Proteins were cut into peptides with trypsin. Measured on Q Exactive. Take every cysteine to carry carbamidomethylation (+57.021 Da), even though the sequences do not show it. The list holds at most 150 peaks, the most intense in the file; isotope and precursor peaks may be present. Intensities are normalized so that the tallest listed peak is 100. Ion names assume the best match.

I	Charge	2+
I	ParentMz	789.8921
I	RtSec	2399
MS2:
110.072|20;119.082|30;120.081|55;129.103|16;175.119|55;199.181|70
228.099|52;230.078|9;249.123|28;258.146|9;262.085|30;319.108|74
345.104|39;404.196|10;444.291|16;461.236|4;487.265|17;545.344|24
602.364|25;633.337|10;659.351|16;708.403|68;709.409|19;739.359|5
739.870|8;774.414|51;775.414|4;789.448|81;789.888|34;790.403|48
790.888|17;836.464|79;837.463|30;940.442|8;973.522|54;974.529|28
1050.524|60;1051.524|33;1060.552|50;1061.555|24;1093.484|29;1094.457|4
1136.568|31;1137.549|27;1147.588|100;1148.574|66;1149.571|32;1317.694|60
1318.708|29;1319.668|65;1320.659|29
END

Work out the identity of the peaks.
1147.588,y10
836.464,y7
319.108,b3
708.403,y6
1317.694,y12
175.119,y1
973.522,y8
1060.552,y9
789.888,prec 2+
262.085,b2
837.463,y7 M+1
1318.708,y12 M+1
974.529,y8 M+1
1061.555,y9 M+1
545.344,y5
110.072,H immonium
709.409,y6 M+1
487.265,y8 2+
444.291,y4
659.351,y12 2+
258.146,internal GLS
739.359,y13 2+

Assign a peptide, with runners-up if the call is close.
TCGLSSHQYTGVIR (prob. 99%)